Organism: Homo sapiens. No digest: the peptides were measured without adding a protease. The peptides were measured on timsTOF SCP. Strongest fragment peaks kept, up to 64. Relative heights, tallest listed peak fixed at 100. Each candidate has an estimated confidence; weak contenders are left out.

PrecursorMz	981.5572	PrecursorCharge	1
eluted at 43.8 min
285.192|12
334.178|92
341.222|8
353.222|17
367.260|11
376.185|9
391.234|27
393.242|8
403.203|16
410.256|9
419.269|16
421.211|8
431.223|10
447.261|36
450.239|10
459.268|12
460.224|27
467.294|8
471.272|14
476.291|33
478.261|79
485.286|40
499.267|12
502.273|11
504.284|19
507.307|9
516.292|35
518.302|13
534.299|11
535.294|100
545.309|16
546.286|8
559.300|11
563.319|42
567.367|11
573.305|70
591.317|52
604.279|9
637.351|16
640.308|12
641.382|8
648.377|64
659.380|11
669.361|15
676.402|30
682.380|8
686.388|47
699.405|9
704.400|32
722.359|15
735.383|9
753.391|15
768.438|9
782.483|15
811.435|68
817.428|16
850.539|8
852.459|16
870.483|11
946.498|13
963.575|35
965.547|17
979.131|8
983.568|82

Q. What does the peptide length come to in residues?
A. Length: 9 residues.

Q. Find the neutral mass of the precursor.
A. Evaluating 1 × (m/z − 1.00728) gives 980.550 Da.

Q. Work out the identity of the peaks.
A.
m/z 391.234: y3 +IMK
m/z 535.294: y5 +GS
m/z 648.377: y6 +I
m/z 811.435: y7 +Y
m/z 334.178: b3 +GIY
m/z 447.261: b4 +I
m/z 504.284: b5 +G
m/z 591.317: b6 +S
m/z 704.400: b7 +I
m/z 573.305: b6-H2O
m/z 686.388: b7-H2O
m/z 817.428: b8-H2O
m/z 419.269: a4
m/z 476.291: a5
m/z 563.319: a6
m/z 676.402: a7
m/z 421.211: int YIGS

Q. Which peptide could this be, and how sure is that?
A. GIYIGSIMK
How sure: 0.99

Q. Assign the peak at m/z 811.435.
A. Identity of m/z 811.435: y7 - the last 7 residues (YIGSIMK), charge 1+.

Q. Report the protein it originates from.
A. Segment polarity protein dishevelled homolog DVL-3 (DVL3, Q92997), residues 275 to 283; the same sequence is also encoded elsewhere (other genes: 3).

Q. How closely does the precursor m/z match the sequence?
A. The expected m/z is 981.5438, making the error +13.7 ppm.